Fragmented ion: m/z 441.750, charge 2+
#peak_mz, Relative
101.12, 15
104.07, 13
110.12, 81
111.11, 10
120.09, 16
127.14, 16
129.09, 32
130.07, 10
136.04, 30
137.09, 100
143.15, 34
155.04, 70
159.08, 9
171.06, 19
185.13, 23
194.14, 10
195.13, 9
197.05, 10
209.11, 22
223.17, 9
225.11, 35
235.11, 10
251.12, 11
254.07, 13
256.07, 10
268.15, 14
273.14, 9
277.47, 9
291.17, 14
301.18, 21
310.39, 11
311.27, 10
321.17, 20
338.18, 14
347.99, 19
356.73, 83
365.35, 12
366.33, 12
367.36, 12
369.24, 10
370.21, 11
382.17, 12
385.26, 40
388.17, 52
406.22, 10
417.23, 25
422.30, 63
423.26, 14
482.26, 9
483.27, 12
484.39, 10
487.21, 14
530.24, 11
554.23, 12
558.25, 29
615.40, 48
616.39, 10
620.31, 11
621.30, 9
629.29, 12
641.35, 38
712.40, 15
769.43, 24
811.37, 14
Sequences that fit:
  AGLSHYVK(+8)	99%
Calculated monoisotopic mass: 881.4851 Da | Explained intensity: 33% | Bond coverage: 7 of 7 | Observed mass: 881.485 Da | Order not shown by the fragments: none
Identified fragments: y1-H2O+ 137.09, Imm-H 110.12, y1+ 155.04, y5+ 641.35, b2+ 129.09, Imm-Y 136.04, y3+ 417.23, y5++ 321.17, a2+ 101.12, y7+ 811.37, y2+ 254.07, b6+ 629.29, y4+ 554.23

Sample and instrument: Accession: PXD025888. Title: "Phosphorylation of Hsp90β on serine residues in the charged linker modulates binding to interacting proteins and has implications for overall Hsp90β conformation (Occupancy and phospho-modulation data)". Taxon: Homo sapiens. Tandem mass spectra were obtained on Orbitrap Fusion. Fragments were measured at unit resolution, so match them within 0.5 m/z.